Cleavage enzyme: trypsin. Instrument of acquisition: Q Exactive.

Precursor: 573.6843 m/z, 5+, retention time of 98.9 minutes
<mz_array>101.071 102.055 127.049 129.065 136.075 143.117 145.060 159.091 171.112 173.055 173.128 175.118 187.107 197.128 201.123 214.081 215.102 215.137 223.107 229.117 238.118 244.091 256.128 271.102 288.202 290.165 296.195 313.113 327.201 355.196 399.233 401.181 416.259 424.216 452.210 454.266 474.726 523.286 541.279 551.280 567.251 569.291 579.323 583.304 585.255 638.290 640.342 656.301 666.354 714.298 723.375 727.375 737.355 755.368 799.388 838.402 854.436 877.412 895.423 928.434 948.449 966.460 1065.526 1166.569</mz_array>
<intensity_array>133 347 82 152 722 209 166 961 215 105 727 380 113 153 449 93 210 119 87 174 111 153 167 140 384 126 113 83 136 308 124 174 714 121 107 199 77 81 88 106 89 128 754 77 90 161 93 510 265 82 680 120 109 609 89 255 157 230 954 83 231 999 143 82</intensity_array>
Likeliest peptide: VDWPSAVVEGGSSGSGLLTVAGDGSYQLR
Confidence: 99%
Lower-ranked matches: n/a
Mods: none
Elemental formula: C124H194N34O44
Calculated monoisotopic mass: 2863.3988 Da
Bonds covered: 16 of 28
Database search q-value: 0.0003
Observed mass: 2863.385 Da
Peak identities: 175.118 is y1, 288.202 is y2, 416.259 is y3, 579.323 is y4, 290.165 is y4^2, 666.354 is y5, 723.375 is y6, 838.402 is y7, 895.423 is y8, 966.460 is y9, 1065.526 is y10, 1166.569 is y11, 215.102 is b2, 401.181 is b3, 656.301 is b6, 755.368 is b7, 854.436 is b8, 399.233 is y3-NH3, 877.412 is y8-H2O, 948.449 is y9-H2O, 474.726 is y9-H2O^2, 567.251 is b5-H2O, 638.290 is b6-H2O, 737.355 is b7-H2O, 187.107 is a2, 727.375 is a7, 127.049 is int(GS-H2O), 129.065 is int(AG), 143.117 is int(AV-CO), 145.060 is int(GS), 171.112 is int(AV), 173.055 is int(GD), 173.128 is int(TV-CO), 197.128 is int(LT-H2O), 201.123 is int(TV), 215.137 is int(LT), 229.117 is int(VE), 238.118 is int(PSA-H2O), 244.091 is int(EGG), 256.128 is int(PSA), 355.196 is int(PSAV), 454.266 is int(PSAVV), 583.304 is int(PSAVVE), 101.071 is imm Q, 102.055 is imm E, 136.075 is imm Y, 159.091 is imm W